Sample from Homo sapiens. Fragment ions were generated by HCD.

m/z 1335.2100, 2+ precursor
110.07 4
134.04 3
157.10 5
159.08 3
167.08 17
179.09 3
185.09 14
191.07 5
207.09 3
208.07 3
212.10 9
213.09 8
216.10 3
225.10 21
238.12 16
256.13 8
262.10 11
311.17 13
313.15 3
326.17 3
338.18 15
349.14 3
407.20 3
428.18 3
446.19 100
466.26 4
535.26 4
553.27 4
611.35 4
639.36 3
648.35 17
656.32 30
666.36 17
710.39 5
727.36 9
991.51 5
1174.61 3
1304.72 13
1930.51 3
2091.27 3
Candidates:
1) SHIQSLPDLSLLPNVTGGLAPLPSAGD (near certain, 99%)
Mods: none; Mass error: -0.7 ppm; Backbone bonds with an ion: 13 of 26; Organism: Homo sapiens; Measured neutral mass: 2668.405 Da; Order not fixed by the main ion series: S1-H2, Q4-S5, P7-L9, S10-L12, P13-L19, P21-L22
Peak identities: 110.07 (imm(H)), 134.04 (y1), 157.10 (int. PS-28), 159.08 (int. TG), 167.08 (int. PS-18), 185.09 (int. PS), 191.07 (y2), 207.09 (b2-18), 212.10 (int. PN), 213.09 (int. PD), 216.10 (int. QS), 225.10 (b2), 238.12 (int. PSA-18), 256.13 (int. PSA), 262.10 (y3), 311.17 (int. PNV), 313.15 (int. PSAG), 326.17 (int. LPD), 338.18 (b3), 349.14 (y4), 428.18 (y5-18), 446.19 (y5), 535.26 (b5-18), 553.27 (b5), 648.35 (b6-18), 656.32 (y7), 666.36 (b6), 727.36 (y8), 991.51 (b9), 1174.61 (b11-17), 1304.72 (b12)